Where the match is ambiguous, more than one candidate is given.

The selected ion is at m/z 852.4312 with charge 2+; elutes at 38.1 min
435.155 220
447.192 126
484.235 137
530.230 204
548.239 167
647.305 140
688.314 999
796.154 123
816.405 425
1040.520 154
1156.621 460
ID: TGM[Oxidation]ELVQIKPGEGISE
ID confidence: strong, 90%
Modified residues: oxidation on M3
Formula: C72H122N18O27S
Error: +1.8 ppm
Intensity explained: 92%
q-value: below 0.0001
From protein: NADH-quinone oxidoreductase subunit J (nuoJ, A0A0H3C9B2)
Residues: 190-205
Organism: Caulobacter vibrioides
Measured neutral mass: 1702.848 Da
Marked peaks:
435.155 b4
447.192 GM[Oxidation]EL internal
530.230 b5-18
548.239 b5
647.305 b6
688.314 y7
816.405 y8
1040.520 y10-17
1156.621 y11

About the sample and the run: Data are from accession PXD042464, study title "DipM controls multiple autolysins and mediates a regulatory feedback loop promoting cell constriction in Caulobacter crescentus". The sample was obtained from Caulobacter vibrioides. The sample: strain: NA1000 derivative; material: cells; extract: anti-FLAG co-immunoprecipitation after formaldehyde crosslinking. Proteins were cut into peptides with trypsin. Fragmentation by HCD; spectra measured on Q Exactive Plus.